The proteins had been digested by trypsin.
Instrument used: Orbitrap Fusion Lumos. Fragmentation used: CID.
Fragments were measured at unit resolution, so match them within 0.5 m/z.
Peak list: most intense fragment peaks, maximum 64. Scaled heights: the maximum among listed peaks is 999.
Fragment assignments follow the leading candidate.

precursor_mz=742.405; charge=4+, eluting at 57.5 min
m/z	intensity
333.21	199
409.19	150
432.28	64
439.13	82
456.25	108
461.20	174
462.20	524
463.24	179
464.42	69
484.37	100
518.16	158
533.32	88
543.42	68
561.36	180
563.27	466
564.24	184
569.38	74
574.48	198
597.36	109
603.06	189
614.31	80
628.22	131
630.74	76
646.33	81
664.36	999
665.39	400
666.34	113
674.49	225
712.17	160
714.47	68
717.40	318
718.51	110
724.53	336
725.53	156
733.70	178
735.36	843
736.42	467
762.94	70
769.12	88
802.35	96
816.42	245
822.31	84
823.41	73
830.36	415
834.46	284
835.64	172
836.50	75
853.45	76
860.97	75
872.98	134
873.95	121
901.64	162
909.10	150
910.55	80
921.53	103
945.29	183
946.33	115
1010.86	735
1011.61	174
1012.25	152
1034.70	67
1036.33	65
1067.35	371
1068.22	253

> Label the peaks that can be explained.
| m/z | ion |
|---|---|
| 333.21 | y3+ +SAR |
| 462.20 | y4+ +E |
| 563.27 | y5+ +T |
| 664.36 | y6+ +T |
| 735.36 | y7+ +A |
| 834.46 | y8+ +V |
| 853.45 | y16++ |
| 569.38 | y16+++ |
| 910.55 | y18++ +GG |
| 456.25 | b4+ |
| 921.53 | b9+ |
| 461.20 | b9++ |
| 1034.70 | b10+ +L |
| 603.06 | b12++ +IG |
| 860.97 | b17++ |
| 945.29 | b19++ +PA |
| 1010.86 | b20++ +M |
| 1067.35 | b21++ +I |
| 646.33 | y6-H2O+ |
| 717.40 | y7-H2O+ |
| 816.42 | y8-H2O+ |
| 574.48 | b11++ or b17+++ |
| 463.24 | y4+ iso1 |
| 564.24 | y5+ iso1 |
| 665.39 | y6+ iso1 |
| 718.51 | y7-H2O+ iso1 |
| 736.42 | y7+ iso1 |
| 835.64 | y8+ iso1 |

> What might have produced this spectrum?
VAERPAVVVLIGGTDDKPAMIVATTESAR (0.99)

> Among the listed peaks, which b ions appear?
b4, b9, b10, b12, b17, b19, b20 and b21.